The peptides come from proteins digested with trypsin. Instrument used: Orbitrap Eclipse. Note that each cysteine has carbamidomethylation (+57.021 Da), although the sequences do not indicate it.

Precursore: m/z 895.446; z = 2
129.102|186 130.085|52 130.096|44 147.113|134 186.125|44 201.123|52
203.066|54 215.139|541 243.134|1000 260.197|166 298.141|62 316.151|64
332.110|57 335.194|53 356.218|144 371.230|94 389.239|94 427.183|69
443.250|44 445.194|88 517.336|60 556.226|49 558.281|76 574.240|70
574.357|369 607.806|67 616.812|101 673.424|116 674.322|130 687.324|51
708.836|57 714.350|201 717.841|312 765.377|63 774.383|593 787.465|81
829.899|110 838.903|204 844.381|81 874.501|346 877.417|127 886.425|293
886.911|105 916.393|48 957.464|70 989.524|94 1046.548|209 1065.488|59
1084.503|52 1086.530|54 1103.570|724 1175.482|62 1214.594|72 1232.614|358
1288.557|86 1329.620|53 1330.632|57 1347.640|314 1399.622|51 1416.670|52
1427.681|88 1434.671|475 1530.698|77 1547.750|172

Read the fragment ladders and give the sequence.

Converting the precursor at m/z 895.446 (2+) to neutral mass gives 1788.877 Da.

From a start of water plus a proton (19.018), the y ions read from the C-terminal end:
y1 147.113: +128.095 = K
y2 260.197: +113.084 = L/I
y3 389.239: +129.042 = E
y4 517.336: +128.097 = K
y5 574.357: +57.021 = G
y6 673.424: +99.067 = V
y7 787.465: +114.041 = N
y8 874.501: +87.036 = S
y9 989.524: +115.023 = D
y10 1046.548: +57.024 = G
y11 1103.570: +57.022 = G
y12 1232.614: +129.044 = E
y13 1347.640: +115.026 = D
y14 1434.671: +87.031 = S
y15 1547.750: +113.079 = L/I
Last y ion to whole peptide (MH+): 242.13 = a mass that would fit E + L/I, or K + N

b series, read from the N-terminus, starting from a proton (1.007):
b2 243.134: +242.127 = a mass that would fit E + L/I, or K + N
b3 356.218: +113.084 = L/I
b4 443.250: +87.032 = S
b5 558.281: +115.031 = D
b6 687.324: +129.043 = E
b? 916.393: +229.069 = a mass that would fit D + N
b? 1530.698: +614.305 = residues not identified by this step
Subtract the last b ion from the whole peptide (MH+, less water): 241.18 = a mass that would fit K + L/I

What the steps support is [242.127]LSDEGGDSNVGKELK; they leave the rest open. L is written for L/I.

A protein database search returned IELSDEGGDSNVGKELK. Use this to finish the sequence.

- IE: calculated 242.127, observed 242.127
The peptide's calculated mass is 1788.874 Da.

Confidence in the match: 99%
Peak labels:
y1-H2O	129.102
y1-NH3	130.085
y1	147.113
internal GK	186.125
internal LS	201.123
internal SD	203.066
a2	215.139
b2	243.134
y2	260.197
internal LSD-H2O	298.141
internal LSD	316.151
internal SDE	332.110
b3	356.218
y3-H2O	371.230
y3	389.239
b4	443.250
internal ELSD	445.194
y4	517.336
b5	558.281
y5	574.357
y12-H2O++	607.806
y12++	616.812
y6	673.424
y13++	674.322
b6	687.324
y14-H2O++	708.836
y14++	717.841
y15-H2O++	765.377
y15++	774.383
y7	787.465
y16-H2O++	829.899
y16++	838.903
y8	874.501
b9	916.393
y9	989.524
y10	1046.548
y11	1103.570
y12-H2O	1214.594
y12	1232.614
y13-H2O	1329.620
y13-H2O iso1	1330.632
y13	1347.640
y14-H2O	1416.670
y14	1434.671
b15	1530.698
y15	1547.750